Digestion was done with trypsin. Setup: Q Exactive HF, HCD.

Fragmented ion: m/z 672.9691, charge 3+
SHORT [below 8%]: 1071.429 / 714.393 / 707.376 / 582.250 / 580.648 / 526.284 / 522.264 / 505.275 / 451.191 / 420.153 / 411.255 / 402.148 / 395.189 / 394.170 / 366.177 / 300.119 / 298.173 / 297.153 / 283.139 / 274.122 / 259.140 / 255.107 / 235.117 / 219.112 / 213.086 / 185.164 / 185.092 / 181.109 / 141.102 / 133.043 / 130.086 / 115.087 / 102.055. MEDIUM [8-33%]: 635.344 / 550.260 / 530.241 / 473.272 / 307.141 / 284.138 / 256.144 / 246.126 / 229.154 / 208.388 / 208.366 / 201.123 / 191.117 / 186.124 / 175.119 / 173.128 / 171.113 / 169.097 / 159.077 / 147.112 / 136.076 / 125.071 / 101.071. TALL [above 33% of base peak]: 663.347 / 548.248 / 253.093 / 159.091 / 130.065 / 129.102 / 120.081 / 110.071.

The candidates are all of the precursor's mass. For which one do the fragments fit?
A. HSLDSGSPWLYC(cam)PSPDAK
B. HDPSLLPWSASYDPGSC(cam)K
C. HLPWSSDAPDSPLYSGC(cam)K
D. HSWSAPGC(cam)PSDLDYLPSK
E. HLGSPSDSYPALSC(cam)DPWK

Answer: B
b and y ions that find a matching peak: 1 for A, 9 for B, 3 for C, 1 for D and 1 for E.

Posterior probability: 99%
Explained peaks:
m/z 548.25: y5
m/z 159.09: Imm-W
m/z 129.10: y1-H2O
m/z 663.35: b6
m/z 253.09: b2
m/z 110.07: Imm-H
m/z 256.14: int. PW-CO
m/z 136.08: Imm-Y
m/z 550.26: b5
m/z 173.13: int. SL-CO
m/z 284.14: int. PW
m/z 147.11: y1
m/z 201.12: int. SL
m/z 159.08: int. SA
m/z 530.24: y5-H2O
m/z 307.14: y2
m/z 635.34: a6
m/z 130.09: y1-NH3
m/z 185.09: int. PS
m/z 394.17: y3
m/z 300.12: int. DPS
m/z 298.17: int. PSL
m/z 213.09: int. DP
m/z 133.04: Imm-C(cam)
m/z 1071.43: y10
m/z 451.19: y4
m/z 522.26: a5